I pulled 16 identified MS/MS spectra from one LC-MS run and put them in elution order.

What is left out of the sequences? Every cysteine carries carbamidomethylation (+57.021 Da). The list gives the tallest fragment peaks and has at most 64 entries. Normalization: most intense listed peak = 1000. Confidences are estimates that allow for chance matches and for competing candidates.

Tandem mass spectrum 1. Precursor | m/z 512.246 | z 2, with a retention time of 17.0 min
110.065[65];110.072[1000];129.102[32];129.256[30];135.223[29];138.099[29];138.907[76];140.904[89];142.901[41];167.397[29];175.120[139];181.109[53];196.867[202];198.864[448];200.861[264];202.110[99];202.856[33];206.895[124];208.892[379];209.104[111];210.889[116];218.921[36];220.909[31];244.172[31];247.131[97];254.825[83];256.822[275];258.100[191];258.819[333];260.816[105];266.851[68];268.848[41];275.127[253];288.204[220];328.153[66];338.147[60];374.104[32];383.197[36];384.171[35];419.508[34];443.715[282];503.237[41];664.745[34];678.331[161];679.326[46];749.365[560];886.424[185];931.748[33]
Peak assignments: y1 +R at 175.120 | y2 +I at 288.204 | y5 +CTE at 678.331 | y6 +A at 749.365 | y7 +H at 886.424 | y7^2 at 443.715 | b2 +HH at 275.127 | b3-18 at 328.153 | a2 at 247.131 | precursor-18^2 at 503.237 | internal HA-28 at 181.109 | internal HA at 209.104 | imm. H at 110.072
Candidate sequences:
1) HHACTEIR (very strong, 99%)

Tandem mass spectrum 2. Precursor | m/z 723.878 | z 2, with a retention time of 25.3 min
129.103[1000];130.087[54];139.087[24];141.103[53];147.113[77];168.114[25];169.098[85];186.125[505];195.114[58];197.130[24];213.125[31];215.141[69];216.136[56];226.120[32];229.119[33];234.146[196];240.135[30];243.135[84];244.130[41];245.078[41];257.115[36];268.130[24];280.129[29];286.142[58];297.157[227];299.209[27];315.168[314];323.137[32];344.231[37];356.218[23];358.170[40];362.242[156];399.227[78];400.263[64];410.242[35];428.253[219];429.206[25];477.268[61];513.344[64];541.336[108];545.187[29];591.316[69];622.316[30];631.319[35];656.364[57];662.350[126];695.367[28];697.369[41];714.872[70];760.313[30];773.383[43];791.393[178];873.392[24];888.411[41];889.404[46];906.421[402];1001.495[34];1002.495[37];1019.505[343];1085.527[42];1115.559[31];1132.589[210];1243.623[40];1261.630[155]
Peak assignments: y1 +K at 147.113 | y2 +S at 234.146 | y3 +K at 362.242 | y4 +D at 477.268 | y5 +N at 591.316 | y6 +A at 662.350 | y7 +E at 791.393 | y8 +D at 906.421 | y9 +L at 1019.505 | y10 +L at 1132.589 | y11 +E at 1261.630 | y11^2 at 631.319 | y12^2 +K at 695.367 | b2 +GK at 186.125 | b3 +E at 315.168 | b4 +L at 428.253 | b5 +L at 541.336 | b6 +D at 656.364 | y1-18 at 129.103 | y1-17 at 130.087 | y2-18 at 216.136 | y3-18 at 344.231 | y7-18 at 773.383 | y8-18 at 888.411 | y9-18 at 1001.495 | y10-17 at 1115.559 | y11-18 at 1243.623 | y11-18^2 at 622.316 | b2-18 at 168.114 | b2-17 at 169.098 | b3-18 at 297.157 | b4-18 at 410.242 | a5 at 513.344 | precursor-18^2 at 714.872 | internal EL-28 at 215.141 | internal LD at 229.119 | internal EL at 243.135 | internal DK at 244.130 | internal DE at 245.078 | internal ELL at 356.218 | y9-18 isotope at 1002.495
Candidate sequences:
1) GKELLDEANDKSK (very strong, 99%)

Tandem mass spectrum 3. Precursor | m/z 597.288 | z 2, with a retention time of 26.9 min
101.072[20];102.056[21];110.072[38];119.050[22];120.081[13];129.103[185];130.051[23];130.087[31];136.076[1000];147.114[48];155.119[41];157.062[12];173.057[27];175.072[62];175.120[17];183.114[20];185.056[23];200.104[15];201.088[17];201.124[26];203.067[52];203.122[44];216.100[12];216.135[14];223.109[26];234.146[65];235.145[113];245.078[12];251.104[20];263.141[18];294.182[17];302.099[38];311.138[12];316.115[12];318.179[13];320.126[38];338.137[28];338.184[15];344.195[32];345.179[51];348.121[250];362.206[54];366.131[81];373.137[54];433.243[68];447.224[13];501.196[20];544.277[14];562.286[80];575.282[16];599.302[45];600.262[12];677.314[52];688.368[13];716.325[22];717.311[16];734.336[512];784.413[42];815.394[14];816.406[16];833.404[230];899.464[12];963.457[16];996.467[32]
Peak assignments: y1 +K at 147.114 | y3 +GN at 318.179 | y4 +E at 447.224 | y5 +Q at 575.282 | y6 +I at 688.368 | y8 +M[+15.9949]Q at 963.457 | y1-18 at 129.103 | y1-17 at 130.087 | y8-64 at 899.464 | a2 at 203.122 | imm. Q at 101.072 | imm. E at 102.056
Candidate sequences:
1) VMM[+15.9949]QIQEGNK (strong, 90%)

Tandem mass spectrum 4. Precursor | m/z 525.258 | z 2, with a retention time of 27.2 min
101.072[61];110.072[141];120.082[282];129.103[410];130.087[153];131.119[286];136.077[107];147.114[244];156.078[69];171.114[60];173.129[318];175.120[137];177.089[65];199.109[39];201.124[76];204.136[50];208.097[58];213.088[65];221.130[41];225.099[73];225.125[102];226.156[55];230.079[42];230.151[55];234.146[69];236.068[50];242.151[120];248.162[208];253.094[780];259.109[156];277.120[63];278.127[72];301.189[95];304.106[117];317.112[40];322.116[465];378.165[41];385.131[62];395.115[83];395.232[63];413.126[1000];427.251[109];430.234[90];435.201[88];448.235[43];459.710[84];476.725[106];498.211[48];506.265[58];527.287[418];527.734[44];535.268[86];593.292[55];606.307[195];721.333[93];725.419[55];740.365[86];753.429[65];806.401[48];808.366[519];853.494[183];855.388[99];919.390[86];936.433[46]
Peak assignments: y1 +R at 175.120 | y3 +CI at 448.235 | y4 +S at 535.268 | y5 +A at 606.307 | y6 +D at 721.333 | y7 +S at 808.366 | y8 +Q at 936.433 | b2 +LQ at 242.151 | y8-17 at 919.390 | y8-18^2 at 459.710 | b2-17 at 225.125 | a3 at 301.189 | imm. Q at 101.072
Candidate sequences:
1) LQSDASCIR (very strong, 99%)

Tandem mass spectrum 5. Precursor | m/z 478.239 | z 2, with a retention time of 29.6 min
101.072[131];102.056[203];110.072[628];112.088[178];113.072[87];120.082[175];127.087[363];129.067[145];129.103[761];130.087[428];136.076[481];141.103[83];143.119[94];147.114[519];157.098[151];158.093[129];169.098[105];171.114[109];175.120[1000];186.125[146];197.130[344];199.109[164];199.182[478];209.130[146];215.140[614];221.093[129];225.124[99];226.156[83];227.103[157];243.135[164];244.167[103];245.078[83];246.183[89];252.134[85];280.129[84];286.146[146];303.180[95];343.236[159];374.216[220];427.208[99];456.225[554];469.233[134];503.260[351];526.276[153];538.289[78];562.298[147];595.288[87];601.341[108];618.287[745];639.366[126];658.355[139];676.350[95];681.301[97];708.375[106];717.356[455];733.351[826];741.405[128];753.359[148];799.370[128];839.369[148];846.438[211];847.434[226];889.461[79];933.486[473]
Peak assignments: y1 +R at 175.120 | y4 +YLS at 538.289 | y1-17 at 158.093 | y5-17 at 681.301 | precursor-18^2 at 469.233 | imm. R-17 at 112.088 | imm. Y at 136.076
Candidate sequences:
1) TGVCYLSR (strong, 90%)

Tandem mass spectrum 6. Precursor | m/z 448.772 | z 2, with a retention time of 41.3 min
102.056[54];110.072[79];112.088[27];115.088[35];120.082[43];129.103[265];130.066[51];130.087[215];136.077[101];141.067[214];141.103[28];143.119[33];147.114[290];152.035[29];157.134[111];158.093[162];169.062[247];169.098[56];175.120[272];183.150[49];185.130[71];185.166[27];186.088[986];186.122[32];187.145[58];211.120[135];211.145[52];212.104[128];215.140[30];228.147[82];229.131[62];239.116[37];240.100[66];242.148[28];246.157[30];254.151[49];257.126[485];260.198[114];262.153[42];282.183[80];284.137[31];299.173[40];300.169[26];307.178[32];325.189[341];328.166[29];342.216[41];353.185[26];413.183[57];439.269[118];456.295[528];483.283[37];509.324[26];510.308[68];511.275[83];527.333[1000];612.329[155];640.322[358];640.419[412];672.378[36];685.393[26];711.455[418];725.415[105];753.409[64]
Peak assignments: y1 +R at 175.120 | y2 +A at 246.157 | y4 +PL at 456.295 | y5 +A at 527.333 | y6 +I at 640.419 | y7 +A at 711.455 | b2 +AN at 186.088 | b3 +A at 257.126 | y2-18 at 228.147 | y3-17 at 342.216 | y4-17 at 439.269 | y5-17 at 510.308 | b2-17 at 169.062 | b3-18 at 239.116 | b3-17 at 240.100 | b4-17 at 353.185 | a2 at 158.093 | a3 at 229.131 | internal AP-28 at 141.103 | internal AI-28 at 157.134 | internal AP at 169.098 | internal PL-28 at 183.150 | internal AI at 185.130 | internal PL at 211.145 | internal IAP at 282.183 | internal NAI at 299.173 | imm. R-17 at 112.088
Candidate sequences:
1) ANAIAPLAR (very strong, 99%)

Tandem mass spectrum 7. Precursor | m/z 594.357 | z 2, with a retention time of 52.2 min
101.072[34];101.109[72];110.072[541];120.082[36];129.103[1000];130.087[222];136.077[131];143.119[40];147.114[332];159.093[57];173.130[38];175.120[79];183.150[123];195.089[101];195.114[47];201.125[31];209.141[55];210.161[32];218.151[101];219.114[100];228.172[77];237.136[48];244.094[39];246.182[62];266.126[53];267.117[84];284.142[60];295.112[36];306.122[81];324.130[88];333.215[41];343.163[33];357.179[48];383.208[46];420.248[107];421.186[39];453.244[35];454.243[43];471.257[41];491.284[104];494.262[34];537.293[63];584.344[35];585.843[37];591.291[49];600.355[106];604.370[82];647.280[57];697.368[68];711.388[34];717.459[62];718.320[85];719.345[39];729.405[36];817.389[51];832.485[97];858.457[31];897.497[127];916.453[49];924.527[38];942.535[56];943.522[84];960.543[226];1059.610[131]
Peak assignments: y1 +K at 147.114 | y2 +V at 246.182 | y3 +S at 333.215 | y4 +S at 420.248 | y5 +A at 491.284 | y6 +L at 604.370 | y7 +I at 717.459 | y8 +D at 832.485 | y9 +Q at 960.543 | y10 +V at 1059.610 | b2 +KV at 228.172 | b4 +QD at 471.257 | b5 +I at 584.344 | b9 at 942.535 | y1-18 at 129.103 | y1-17 at 130.087 | y9-17 at 943.522 | b2-18 at 210.161 | b4-18 at 453.244 | b9-18 at 924.527 | a1 at 101.109 | precursor-17^2 at 585.843 | internal VQD at 343.163 | internal QDI at 357.179 | imm. Q at 101.072
Candidate sequences:
1) KVQDILASSVK (very strong, 99%)
Probably co-isolated: HGEPPEAVVHQPWVAK, charge 3, m/z 594.31; its peaks: b2 at 195.089 | y2 at 218.151 | b3 at 324.130 | b4 at 421.186 | y5 at 600.355 | b6 at 647.280 | b7 at 718.320 | b8 at 817.389 | b9 at 916.453

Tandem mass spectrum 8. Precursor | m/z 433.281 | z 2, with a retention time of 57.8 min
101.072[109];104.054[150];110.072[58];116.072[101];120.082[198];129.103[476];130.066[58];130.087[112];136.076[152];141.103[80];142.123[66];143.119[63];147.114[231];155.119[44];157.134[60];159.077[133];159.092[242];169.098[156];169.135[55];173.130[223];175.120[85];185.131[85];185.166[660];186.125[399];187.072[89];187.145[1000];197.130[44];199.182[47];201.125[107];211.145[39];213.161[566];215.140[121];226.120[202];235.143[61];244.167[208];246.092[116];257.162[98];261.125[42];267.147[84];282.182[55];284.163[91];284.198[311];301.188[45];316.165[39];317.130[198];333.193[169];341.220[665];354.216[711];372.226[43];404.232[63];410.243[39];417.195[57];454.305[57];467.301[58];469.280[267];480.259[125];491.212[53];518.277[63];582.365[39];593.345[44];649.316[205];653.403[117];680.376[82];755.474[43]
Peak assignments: y1 +P at 116.072 | y2 +K at 244.167 | y3 +G at 301.188 | y4 +A at 372.226 | y5 +P at 469.280 | y5^2 at 235.143 | y6 +L at 582.365 | y7 +A at 653.403 | b2 +VL at 213.161 | b3 +A at 284.198 | y3-17 at 284.163 | y4-18 at 354.216 | a2 at 185.166 | internal PAG at 226.120 | internal AGK at 257.162 | internal ALP at 282.182
Candidate sequences:
1) VLALPAGKP (very strong, 99%)

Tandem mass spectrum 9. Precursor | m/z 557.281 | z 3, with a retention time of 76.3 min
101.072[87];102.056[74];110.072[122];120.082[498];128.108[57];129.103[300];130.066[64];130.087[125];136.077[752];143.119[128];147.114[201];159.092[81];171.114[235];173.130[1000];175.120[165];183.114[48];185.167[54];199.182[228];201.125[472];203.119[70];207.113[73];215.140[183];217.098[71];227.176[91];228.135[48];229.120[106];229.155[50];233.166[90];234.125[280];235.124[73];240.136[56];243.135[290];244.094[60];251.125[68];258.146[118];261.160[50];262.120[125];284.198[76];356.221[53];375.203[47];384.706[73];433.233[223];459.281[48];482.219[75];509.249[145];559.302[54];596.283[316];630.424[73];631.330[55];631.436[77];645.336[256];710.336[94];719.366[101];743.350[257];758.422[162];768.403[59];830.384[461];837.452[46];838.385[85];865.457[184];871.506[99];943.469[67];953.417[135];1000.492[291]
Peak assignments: y1 +K at 147.114 | y6 at 768.403 | y6^2 at 384.706 | y7 +P at 865.457 | y7^2 at 433.233 | b2 +SL at 201.125 | y1-18 at 129.103 | y1-17 at 130.087 | y2-17 at 258.146 | y10-17^2 at 596.283 | b2-18 at 183.114 | a2 at 173.130 | internal LNF at 375.203 | imm. Q at 101.072 | imm. E at 102.056 | imm. H at 110.072 | imm. F at 120.082
Candidate sequences:
1) SLNFLDDPHENLQK (strong, 90%)
Probably co-isolated: IGLSFSGGGYR, charge 2, m/z 557.29; its peaks: b2 at 171.114 | y1 at 175.120 | b3 at 284.198 | y5 at 509.249 | y7 at 743.350 | y8 at 830.384 | y9 at 943.469 | y10 at 1000.492

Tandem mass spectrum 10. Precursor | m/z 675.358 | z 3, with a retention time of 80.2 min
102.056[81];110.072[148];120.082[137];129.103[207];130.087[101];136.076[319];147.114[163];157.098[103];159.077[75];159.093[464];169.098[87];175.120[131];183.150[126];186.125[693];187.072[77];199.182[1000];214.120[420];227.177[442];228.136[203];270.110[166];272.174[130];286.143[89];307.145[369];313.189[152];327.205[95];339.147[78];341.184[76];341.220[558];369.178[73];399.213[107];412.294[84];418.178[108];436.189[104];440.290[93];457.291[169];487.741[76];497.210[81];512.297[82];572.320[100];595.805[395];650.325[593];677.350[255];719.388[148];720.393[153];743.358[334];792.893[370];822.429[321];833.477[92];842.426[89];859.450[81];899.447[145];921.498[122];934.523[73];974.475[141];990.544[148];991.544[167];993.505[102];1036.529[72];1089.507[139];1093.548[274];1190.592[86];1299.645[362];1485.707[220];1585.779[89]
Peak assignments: y1 +K at 147.114 | y2 +C at 307.145 | y3 +E at 436.189 | y7 at 859.450 | y8 +D at 974.475 | y8^2 at 487.741 | y9 +D at 1089.507 | y11 +PI at 1299.645 | y11^2 at 650.325 | y13 +GE at 1485.707 | y13^2 at 743.358 | y14^2 +V at 792.893 | y15^2 +V at 842.426 | y16^2 +N at 899.447 | b2 +II at 227.177 | b3 +N at 341.220 | b4 +V at 440.290 | y1-18 at 129.103 | y1-17 at 130.087 | y3-18 at 418.178 | a2 at 199.182 | a4 at 412.294 | internal VG at 157.098 | internal GE-28 at 159.077 | internal NV-28 at 186.125 | internal GE at 187.072 | internal NV at 214.120 | internal IN at 228.136 | internal VGE at 286.143 | internal NVV at 313.189 | internal INV at 327.205 | imm. E at 102.056
Candidate sequences:
1) IINVVGEPIDDRGPIECK (very strong, 99%)

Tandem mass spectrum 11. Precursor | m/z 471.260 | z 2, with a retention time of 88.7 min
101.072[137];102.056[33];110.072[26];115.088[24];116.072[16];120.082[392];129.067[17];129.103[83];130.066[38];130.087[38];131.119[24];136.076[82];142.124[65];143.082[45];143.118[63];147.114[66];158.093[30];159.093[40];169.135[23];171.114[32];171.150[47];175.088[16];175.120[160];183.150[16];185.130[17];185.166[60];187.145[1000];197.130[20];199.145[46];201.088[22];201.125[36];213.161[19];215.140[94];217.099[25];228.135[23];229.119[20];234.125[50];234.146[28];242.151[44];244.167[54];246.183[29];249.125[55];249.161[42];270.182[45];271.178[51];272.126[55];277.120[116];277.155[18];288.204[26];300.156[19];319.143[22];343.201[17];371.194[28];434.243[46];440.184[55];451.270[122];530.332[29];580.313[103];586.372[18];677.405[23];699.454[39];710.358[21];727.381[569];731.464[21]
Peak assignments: y1 +R at 175.120 | y2 +I at 288.204 | y3 +Y at 451.270 | y4 +E at 580.313 | y5 +F at 727.381 | b2 +TI at 215.140 | y1-17 at 158.093 | y2-17 at 271.178 | y3-17 at 434.243 | y5-17 at 710.358 | b2-18 at 197.130 | a2 at 187.145 | internal FE-28 at 249.125 | internal YI-28 at 249.161 | internal FE at 277.120 | internal YI at 277.155 | internal FEY at 440.184 | imm. E at 102.056 | imm. F at 120.082 | imm. Y at 136.076
Candidate sequences:
1) TIFEYIR (very strong, 99%)

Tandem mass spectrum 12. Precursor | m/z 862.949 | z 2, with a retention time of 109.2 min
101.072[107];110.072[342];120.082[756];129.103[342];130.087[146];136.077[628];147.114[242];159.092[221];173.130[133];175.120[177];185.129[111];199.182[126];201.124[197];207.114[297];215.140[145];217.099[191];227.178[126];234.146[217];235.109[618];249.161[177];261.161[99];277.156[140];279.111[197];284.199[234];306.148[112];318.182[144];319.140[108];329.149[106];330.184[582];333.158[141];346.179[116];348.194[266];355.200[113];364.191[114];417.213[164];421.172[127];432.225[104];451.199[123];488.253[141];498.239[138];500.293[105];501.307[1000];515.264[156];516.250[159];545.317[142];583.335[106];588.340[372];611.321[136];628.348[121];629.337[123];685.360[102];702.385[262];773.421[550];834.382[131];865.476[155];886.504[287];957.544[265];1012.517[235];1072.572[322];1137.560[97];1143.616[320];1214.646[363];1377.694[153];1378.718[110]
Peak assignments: y1 +K at 147.114 | y2 +S at 234.146 | y5 +PGL at 501.307 | y6 +S at 588.340 | y7 +N at 702.385 | y8 +A at 773.421 | y9 +I at 886.504 | y10 +A at 957.544 | y11 +D at 1072.572 | y12 +A at 1143.616 | y13 +A at 1214.646 | b2 +FS at 235.109 | b3 +I at 348.194 | b11 at 1137.560 | y1-18 at 129.103 | y1-17 at 130.087 | y7-17 at 685.360 | b2-18 at 217.099 | b3-18 at 330.184 | a2 at 207.114 | internal SI-28 at 173.130 | internal AI at 185.129 | internal SI at 201.124 | internal IY-28 at 249.161 | internal IY at 277.156 | internal YAA at 306.148 | internal AADA at 329.149 | internal SIY-18 at 346.179 | internal SPGL at 355.200 | internal SIY at 364.191 | internal YAAD at 421.172 | imm. F at 120.082 | imm. Y at 136.077
Candidate sequences:
1) FSIYAADAIANSPGLSK (very strong, 99%)

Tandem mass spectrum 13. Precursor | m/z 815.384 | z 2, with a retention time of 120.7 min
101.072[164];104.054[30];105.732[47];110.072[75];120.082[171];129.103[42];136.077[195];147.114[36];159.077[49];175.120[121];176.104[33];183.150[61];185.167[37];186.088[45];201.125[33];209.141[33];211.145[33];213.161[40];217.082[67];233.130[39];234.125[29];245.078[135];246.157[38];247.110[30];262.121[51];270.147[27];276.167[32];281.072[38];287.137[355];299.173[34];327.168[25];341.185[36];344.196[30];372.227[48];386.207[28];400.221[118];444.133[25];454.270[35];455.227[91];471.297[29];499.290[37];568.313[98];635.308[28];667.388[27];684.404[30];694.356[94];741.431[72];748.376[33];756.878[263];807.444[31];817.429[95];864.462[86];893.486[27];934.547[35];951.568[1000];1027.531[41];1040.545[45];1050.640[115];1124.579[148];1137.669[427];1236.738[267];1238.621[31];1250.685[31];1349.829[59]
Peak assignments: y1 +R at 175.120 | y6 at 694.356 | y7 +I at 807.444 | y8 +G at 864.462 | y9 +Y at 1027.531 | y10 +P at 1124.579 | y11 +N at 1238.621 | b2 +DE at 245.078 | a2 at 217.082 | imm. F at 120.082 | imm. Y at 136.077
Candidate sequences:
1) DEFNPYGIGFVTDR (very strong, 99%)

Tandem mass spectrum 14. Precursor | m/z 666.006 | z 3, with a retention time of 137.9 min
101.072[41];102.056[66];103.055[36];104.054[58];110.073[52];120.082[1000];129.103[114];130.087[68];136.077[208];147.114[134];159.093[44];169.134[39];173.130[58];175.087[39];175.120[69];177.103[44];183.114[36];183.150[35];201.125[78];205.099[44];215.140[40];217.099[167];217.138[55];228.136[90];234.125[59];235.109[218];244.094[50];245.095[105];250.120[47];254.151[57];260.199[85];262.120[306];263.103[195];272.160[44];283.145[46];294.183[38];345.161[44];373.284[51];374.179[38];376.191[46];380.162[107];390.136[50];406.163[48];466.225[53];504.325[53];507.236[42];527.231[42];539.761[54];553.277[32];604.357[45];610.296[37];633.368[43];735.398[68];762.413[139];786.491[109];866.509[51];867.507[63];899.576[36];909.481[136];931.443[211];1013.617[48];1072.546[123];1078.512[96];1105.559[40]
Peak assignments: y1 +R at 175.120 | y5 at 553.277 | y6 +G at 610.296 | y7^2 +H at 374.179 | y9 +PS at 931.443 | y9^2 at 466.225 | y10 +F at 1078.512 | y10^2 at 539.761 | b2 +DF at 263.103 | b3 +I at 376.191 | b2-18 at 245.095 | a2 at 235.109 | internal SL-28 at 173.130 | internal SL-18 at 183.114 | internal SL at 201.125 | internal IAS-18 at 254.151 | internal IAS at 272.160 | imm. H at 110.073 | imm. F at 120.082 | imm. Y at 136.077
Candidate sequences:
1) DFIASLATVFPSHGSAYGR (strong, 90%)

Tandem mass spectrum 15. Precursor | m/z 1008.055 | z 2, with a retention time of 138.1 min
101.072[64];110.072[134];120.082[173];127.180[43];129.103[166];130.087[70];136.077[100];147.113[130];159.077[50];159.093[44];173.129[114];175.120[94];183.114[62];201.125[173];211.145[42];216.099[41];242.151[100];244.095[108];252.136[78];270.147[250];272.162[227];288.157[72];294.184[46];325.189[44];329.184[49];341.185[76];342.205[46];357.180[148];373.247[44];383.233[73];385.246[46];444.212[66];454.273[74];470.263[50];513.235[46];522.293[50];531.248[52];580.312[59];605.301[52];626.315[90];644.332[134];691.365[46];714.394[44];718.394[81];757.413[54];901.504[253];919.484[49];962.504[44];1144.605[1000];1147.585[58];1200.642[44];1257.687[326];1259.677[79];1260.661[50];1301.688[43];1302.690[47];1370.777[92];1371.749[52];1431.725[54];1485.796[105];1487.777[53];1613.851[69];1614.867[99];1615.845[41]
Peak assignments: y1 +K at 147.113 | y6 at 691.365 | y8 +PI at 901.504 | y11 +DAL at 1200.642 | b2 +SA at 159.077 | b3 +L at 272.162 | b4 +L at 385.246 | y1-18 at 129.103 | y1-17 at 130.087
Candidate sequences:
1) SALLSLETDALPINTITDK (strong, 90%)
Probably co-isolated: ISSIQDILPSLELSNQTR, charge 2, m/z 1007.55; its peaks: y1 at 175.120 | b2 at 201.125 | b3 at 288.157 | y5 at 605.301 | b6 at 644.332 | b7 at 757.413 | y10 at 1144.605 | y11 at 1257.687 | y12 at 1370.777 | y13 at 1485.796 | y14 at 1613.851

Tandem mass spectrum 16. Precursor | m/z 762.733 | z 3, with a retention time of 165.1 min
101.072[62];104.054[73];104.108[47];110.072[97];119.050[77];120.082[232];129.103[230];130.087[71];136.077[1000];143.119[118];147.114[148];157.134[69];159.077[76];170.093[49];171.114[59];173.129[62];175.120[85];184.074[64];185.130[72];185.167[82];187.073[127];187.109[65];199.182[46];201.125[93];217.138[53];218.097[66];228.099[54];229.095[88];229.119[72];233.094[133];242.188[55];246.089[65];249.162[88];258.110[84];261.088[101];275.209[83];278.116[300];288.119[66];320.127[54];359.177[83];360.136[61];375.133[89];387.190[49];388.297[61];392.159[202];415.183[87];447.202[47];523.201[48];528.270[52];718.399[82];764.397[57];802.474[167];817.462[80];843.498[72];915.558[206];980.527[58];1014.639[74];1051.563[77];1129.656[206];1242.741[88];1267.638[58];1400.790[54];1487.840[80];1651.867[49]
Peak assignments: y1 +K at 147.114 | y2 +K at 275.209 | y3 +L at 388.297 | y7 at 802.474 | y8 +L at 915.558 | y10 +DV at 1129.656 | y11 +I at 1242.741 | y14 +SSA at 1487.840 | b2 +YN at 278.116 | b3 +N at 392.159 | b4 +M at 523.201 | y1-18 at 129.103 | y1-17 at 130.087 | b2-17 at 261.088 | b3-17 at 375.133 | internal AI-28 at 157.134 | internal SA at 159.077 | internal AI at 185.130 | internal AD at 187.073 | internal ID-28 at 201.125 | internal NN at 229.095 | internal ID at 229.119 | internal LK at 242.188 | internal NML at 359.177 | internal NNM at 360.136 | internal SAID at 387.190 | internal LADD at 415.183 | imm. M at 104.054 | imm. Y at 136.077
Candidate sequences:
1) YNNMLYSSAIDVLADDILKK (very strong, 99%)

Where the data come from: Organism: Candida albicans. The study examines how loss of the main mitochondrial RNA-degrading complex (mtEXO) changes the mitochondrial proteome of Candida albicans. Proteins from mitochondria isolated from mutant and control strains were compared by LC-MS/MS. The sample: material: isolated mitochondria; extract: FASP trypsin digest. Proteins were subjected to digestion with trypsin. Peptides were fragmented with HCD and the spectra were recorded on LTQ Orbitrap Elite.